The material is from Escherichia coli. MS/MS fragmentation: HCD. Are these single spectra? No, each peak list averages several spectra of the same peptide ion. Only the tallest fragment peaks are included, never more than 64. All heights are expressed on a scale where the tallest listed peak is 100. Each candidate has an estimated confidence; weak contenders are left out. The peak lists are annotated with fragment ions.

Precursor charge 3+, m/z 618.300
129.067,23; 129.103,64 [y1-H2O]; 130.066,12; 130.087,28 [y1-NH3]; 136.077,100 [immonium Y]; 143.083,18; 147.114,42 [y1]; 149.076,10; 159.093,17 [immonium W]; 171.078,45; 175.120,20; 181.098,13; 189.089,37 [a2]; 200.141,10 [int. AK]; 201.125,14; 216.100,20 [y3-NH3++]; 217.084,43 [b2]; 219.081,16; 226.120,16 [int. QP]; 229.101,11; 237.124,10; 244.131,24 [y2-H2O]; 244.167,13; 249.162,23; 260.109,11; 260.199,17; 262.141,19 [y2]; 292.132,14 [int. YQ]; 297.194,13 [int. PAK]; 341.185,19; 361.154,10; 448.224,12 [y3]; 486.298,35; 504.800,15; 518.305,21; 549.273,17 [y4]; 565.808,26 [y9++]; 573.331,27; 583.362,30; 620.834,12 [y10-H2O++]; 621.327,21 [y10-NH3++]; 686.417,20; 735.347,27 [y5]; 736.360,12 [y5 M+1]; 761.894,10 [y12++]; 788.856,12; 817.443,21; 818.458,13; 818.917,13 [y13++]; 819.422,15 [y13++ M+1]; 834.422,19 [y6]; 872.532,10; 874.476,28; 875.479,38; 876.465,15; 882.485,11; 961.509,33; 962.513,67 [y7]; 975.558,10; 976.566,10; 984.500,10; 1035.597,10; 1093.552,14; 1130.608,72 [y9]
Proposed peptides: {"TDNTYQPAKVWTWDK": "99%"}
PTMs: none
Calculated mass: 1851.8792 Da
Intensity explained: 54%
Bonds covered: 10 of 14
Source protein: Disulfide-bond oxidoreductase YghU (yghU, Q46845)
Protein's organism: Escherichia coli
Order not fixed by the main ion series: T1-D2, T4-Q6, P7-A8